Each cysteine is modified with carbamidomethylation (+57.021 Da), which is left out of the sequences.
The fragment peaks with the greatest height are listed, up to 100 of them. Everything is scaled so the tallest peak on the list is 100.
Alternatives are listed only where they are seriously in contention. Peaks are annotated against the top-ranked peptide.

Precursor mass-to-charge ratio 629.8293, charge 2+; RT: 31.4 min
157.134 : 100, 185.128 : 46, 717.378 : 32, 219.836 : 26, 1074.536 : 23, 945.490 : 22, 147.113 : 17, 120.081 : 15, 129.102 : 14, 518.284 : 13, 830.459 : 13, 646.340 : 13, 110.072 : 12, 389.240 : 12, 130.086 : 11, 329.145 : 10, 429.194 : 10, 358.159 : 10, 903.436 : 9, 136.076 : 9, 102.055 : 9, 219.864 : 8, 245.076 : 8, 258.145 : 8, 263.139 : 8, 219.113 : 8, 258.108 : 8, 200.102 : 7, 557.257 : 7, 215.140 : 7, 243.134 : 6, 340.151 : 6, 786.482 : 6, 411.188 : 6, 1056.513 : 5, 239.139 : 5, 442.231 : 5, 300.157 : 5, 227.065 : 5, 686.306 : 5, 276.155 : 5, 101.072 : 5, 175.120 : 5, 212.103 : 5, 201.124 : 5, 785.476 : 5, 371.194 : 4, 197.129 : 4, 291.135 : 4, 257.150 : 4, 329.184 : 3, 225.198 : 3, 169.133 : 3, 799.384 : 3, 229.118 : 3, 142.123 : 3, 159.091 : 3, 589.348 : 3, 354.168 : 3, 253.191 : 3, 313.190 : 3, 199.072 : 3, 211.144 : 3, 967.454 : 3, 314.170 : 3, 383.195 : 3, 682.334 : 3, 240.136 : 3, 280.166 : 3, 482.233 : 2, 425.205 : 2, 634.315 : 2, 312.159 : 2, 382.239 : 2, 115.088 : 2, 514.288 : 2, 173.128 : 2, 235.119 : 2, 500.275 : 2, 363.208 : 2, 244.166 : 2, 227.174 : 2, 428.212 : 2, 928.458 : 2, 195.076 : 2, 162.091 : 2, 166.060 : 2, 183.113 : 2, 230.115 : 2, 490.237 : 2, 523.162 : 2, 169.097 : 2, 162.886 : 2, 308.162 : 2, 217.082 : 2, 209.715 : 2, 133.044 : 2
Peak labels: [(147.113, "y1"), (276.155, "y2"), (389.240, "y3"), (518.284, "y4"), (646.340, "y5"), (717.378, "y6"), (830.459, "y7"), (945.490, "y8"), (1074.536, "y9"), (185.128, "b2"), (314.170, "b3"), (429.194, "b4"), (129.102, "y1-H2O"), (130.086, "y1-NH3"), (258.145, "y2-H2O"), (500.275, "y4-H2O"), (928.458, "y8-NH3"), (1056.513, "y9-H2O"), (411.188, "b4-H2O"), (157.134, "a2"), (200.102, "AQ internal"), (201.124, "DL-CO internal"), (215.140, "LE-CO internal"), (217.082, "ED-CO internal"), (227.065, "ED-H2O internal"), (229.118, "DL internal"), (230.115, "QE-CO internal"), (243.134, "LE internal"), (245.076, "ED internal"), (258.108, "QE internal"), (300.157, "DLA internal"), (313.190, "LAQ internal"), (329.145, "AQE internal"), (340.151, "LED-H2O internal"), (358.159, "LED internal"), (371.194, "QEL internal"), (428.212, "DLAQ internal"), (442.231, "LAQE internal"), (101.072, "immonium Q"), (102.055, "immonium E")]
Best hit: ALEDLAQELEK (prob. 99%)
Elemental formula: C54H91N13O21; Precursor error: -1.0 ppm; Bonds covered: 9 of 10

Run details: Digested with trypsin. Acquisition: HCD on Q Exactive HF.